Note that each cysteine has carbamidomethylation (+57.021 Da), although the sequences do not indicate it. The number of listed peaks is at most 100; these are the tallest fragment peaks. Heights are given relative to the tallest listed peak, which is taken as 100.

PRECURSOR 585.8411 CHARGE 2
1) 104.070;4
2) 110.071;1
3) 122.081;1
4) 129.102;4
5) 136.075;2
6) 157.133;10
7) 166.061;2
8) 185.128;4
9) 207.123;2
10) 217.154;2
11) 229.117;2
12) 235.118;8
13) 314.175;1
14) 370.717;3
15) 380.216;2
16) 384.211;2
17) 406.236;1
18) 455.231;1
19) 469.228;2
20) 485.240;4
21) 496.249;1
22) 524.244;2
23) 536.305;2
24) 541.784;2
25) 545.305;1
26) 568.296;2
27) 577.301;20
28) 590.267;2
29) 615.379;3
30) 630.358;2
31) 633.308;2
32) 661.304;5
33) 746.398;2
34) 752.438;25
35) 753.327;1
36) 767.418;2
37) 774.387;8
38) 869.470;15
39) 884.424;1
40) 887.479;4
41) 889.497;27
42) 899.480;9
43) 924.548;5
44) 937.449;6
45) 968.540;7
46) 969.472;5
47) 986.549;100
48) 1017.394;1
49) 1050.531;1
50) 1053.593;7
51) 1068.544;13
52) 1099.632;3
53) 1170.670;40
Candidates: {"ALPHHRVIEV": "99%"}
PTMs: none
Formula: C53H87N17O13
Error: +0.6 ppm
Matched intensity: 64%
Bond coverage: 8 of 9
Measured neutral mass: 1169.668 Da
Order not fixed by the main ion series: R6-V7
Assigned peaks:
mz,ion
110.071,H immonium
157.133,a2
185.128,b2
207.123,int(PH-CO)
229.117,y2-H2O
235.118,int(PH)
406.236,b7 2+
615.379,y5
752.438,y6
889.497,y7
924.548,b8
968.540,y8-H2O
986.549,y8
1053.593,b9
1099.632,y9
1170.670,precursor

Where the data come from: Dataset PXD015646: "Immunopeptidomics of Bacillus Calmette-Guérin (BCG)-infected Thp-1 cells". Sample conditions: organism: Homo sapiens infected with Mycobacterium bovis BCG; strain: THP-1; material: macrophage-like cells (PMA-differentiated); treatment: infection with BCG-GFP; extract: HLA class I-bound peptides (W6/32 immunoprecipitation); fraction: pooled odd HPLC fractions. The workflow contained no protease digestion step. The instrument in this experiment was Orbitrap Fusion Lumos.